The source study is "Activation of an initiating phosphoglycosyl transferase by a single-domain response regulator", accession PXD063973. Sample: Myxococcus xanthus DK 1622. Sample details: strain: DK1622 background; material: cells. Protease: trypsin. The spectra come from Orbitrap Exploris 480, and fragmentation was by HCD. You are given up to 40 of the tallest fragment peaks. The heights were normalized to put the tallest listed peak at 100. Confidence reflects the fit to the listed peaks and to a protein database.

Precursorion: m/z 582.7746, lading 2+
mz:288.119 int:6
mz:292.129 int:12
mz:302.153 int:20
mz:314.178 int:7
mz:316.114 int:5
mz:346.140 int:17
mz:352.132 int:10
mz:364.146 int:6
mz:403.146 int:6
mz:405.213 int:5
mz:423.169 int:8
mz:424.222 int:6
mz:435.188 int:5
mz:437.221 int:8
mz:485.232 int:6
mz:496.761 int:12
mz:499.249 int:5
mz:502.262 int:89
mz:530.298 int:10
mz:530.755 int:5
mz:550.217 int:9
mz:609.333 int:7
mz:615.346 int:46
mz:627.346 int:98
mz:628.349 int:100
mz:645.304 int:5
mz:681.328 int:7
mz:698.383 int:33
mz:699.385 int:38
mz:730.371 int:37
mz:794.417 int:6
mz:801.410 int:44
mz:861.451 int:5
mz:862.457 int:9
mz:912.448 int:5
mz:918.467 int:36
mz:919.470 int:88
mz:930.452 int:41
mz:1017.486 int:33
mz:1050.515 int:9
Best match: FSEADIPTER
Confidence: 90%
Lower-ranked matches: none
Mods: none; Molecular formula: C50H77N13O19; Error: -9.6 ppm; Explained intensity: 40%; Bonds covered: 7 of 9; From protein: GTP cyclohydrolase-2 (ribA, Q1D4N5); Taxon: Myxococcus xanthus; Precursor neutral mass: 1163.535 Da
Identified fragments: 288.12 is internal SEA, 316.11 is internal EAD, 346.14 is b3-18, 364.15 is b3, 403.15 is internal SEAD, 405.21 is y3, 435.19 is b4, 485.23 is y4-17, 502.26 is y4, 550.22 is b5, 615.35 is y5, 730.37 is y6, 801.41 is y7, 912.45 is y8-18, 930.45 is y8, 1017.49 is y9